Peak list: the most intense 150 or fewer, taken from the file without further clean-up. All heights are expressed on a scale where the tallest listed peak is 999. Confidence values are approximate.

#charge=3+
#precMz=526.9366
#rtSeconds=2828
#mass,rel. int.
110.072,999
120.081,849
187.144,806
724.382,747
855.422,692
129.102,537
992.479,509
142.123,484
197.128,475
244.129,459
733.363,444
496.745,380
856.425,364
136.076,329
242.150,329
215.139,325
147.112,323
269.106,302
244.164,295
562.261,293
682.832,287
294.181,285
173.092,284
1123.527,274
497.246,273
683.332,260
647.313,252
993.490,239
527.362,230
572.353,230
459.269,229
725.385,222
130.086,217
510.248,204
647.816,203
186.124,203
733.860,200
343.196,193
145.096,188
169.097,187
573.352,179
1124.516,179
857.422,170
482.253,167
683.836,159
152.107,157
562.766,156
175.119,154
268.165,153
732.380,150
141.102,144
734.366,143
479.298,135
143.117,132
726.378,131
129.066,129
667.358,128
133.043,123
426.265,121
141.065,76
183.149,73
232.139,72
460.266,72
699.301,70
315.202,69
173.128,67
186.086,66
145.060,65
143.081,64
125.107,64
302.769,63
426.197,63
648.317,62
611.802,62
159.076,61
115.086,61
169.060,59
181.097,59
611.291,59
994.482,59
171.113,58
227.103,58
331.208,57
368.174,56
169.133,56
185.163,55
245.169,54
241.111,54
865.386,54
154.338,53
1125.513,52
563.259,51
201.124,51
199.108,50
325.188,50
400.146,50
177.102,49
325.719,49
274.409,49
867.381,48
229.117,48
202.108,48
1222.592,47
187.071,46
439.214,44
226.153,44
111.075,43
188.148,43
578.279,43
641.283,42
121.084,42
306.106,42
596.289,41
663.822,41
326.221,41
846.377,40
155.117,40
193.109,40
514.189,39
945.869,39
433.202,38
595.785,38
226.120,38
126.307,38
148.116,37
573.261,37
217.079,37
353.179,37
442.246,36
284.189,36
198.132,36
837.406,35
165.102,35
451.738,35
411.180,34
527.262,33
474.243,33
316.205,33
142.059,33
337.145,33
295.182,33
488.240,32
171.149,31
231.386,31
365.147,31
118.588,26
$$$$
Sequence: ITAAVMHMGGMK[Carbamidomethyl]FK (prob. 90%)
Modified residues: carbamidomethylation on K12; Elemental formula: C69H115N19O17S3; Error: -0.0 ppm; Matched intensity: 66%; Backbone bonds with an ion: 12 of 13; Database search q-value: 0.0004; Observed mass: 1577.788 Da; Order taken from the database: G10-M11
Fragment annotation:
H immonium 110.07
H immonium 13C 111.08
int(AA-CO) 115.09
F immonium 120.08
F immonium 13C 121.08
y_1-H2O 129.10
y_1-NH3 130.09
int(AA) 143.08
int(AV-CO) 143.12
int(TA-CO) 145.10
y_1 147.11
y_1 13C 148.12
int(AV) 171.11
int(TA) 173.09
a_2 187.14
a_2 13C 188.15
b_2-H2O 197.13
b_2-H2O 13C 198.13
b_2 215.14
int(TAA-H2O) 226.12
int(MH-CO) 241.11
int(AAV) 242.15
int(TAA) 244.13
b_3-H2O 268.17
int(MH) 269.11
y_2 294.18
y_2 13C 295.18
int(TAAV) 343.20
int(VMH) 368.17
int(MHM) 400.15
int(AVMH) 439.21
y_3 479.30
y_8-NH3(2+) 488.24
y_8(2+) 496.75
y_8(2+) 13C 497.25
y_9(2+) 562.26
y_9(2+) 13C 562.77
y_10(2+) 611.80
y_11(2+) 647.31
y_11(2+) 13C 647.82
y_11(2+) 13C2 648.32
y_5 667.36
y_12(2+) 682.83
y_12(2+) 13C 683.33
y_12(2+) 13C2 683.84
b_7 724.38
b_7 13C 725.39
y_13(2+) 733.36
y_13(2+) 13C 733.86
y_13(2+) 13C2 734.37
b_8-H2O 837.41
b_8 855.42
b_8 13C 856.43
b_8 13C2 857.42
y_8 992.48
y_8 13C 993.49
y_9 1123.53
y_10 1222.59

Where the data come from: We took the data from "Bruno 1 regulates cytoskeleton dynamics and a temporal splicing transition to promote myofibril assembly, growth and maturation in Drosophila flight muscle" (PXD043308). Material from Drosophila melanogaster was analysed. The sample: material: flight muscle. Digestion enzyme: trypsin. Instrument = Q Exactive HF; fragmentation = HCD.